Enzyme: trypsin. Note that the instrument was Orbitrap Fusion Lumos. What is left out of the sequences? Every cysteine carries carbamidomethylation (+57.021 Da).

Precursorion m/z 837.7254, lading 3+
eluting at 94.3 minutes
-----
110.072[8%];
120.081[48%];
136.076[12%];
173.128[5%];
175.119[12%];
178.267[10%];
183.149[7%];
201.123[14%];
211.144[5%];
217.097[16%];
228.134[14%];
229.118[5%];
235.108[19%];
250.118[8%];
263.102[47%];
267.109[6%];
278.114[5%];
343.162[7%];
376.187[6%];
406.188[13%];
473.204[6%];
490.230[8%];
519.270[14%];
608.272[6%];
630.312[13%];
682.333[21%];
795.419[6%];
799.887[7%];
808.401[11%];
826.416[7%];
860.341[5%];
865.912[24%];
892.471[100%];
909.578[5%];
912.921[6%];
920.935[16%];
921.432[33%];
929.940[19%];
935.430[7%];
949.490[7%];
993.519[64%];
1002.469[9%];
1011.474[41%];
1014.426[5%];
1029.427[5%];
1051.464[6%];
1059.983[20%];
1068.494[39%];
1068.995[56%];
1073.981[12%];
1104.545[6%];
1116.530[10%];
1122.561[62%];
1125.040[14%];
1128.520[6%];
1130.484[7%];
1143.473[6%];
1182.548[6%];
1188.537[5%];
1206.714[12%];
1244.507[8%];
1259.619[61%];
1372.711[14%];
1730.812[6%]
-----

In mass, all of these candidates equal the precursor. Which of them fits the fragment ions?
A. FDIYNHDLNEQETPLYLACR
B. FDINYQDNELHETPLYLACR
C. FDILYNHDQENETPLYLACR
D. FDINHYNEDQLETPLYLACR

The peptide is FDINYQDNELHETPLYLACR (B). In terms of matched b and y ions, the counts are 14 for A, 22 for B, 13 for C and 15 for D.

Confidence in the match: 99%
Assignments:
| m/z | ion |
|---|---|
| 175.12 | y1 |
| 406.19 | y3 |
| 519.27 | y4 |
| 682.33 | y5 |
| 795.42 | y6 |
| 892.47 | y7 |
| 993.52 | y8 |
| 1122.56 | y9 |
| 1259.62 | y10 |
| 630.31 | y10^2+ |
| 1372.71 | y11 |
| 808.40 | y13^2+ |
| 1730.81 | y14 |
| 865.91 | y14^2+ |
| 929.94 | y15^2+ |
| 1011.47 | y16^2+ |
| 1068.49 | y17^2+ |
| 1125.04 | y18^2+ |
| 1182.55 | y19^2+ |
| 263.10 | b2 |
| 376.19 | b3 |
| 490.23 | b4 |
| 1104.55 | y9-18 |
| 799.89 | y13-17^2+ |
| 920.94 | y15-18^2+ |
| 921.43 | y15-17^2+ |
| 1002.47 | y16-18^2+ |
| 1059.98 | y17-17^2+ |
| 1116.53 | y18-17^2+ |
| 473.20 | b4-17 |
| 235.11 | a2 |
| 183.15 | internal PL-28 |
| 201.12 | internal DI-28 |
| 211.14 | internal PL |
| 228.13 | internal IN |
| 229.12 | internal DI |
| 250.12 | internal NY-28 |
| 267.11 | internal HE |
| 278.11 | internal NY |
| 343.16 | internal DIN |
| 110.07 | H immonium |
| 120.08 | F immonium |
| 136.08 | Y immonium |
| 1069.00 | y17^2+ iso1 |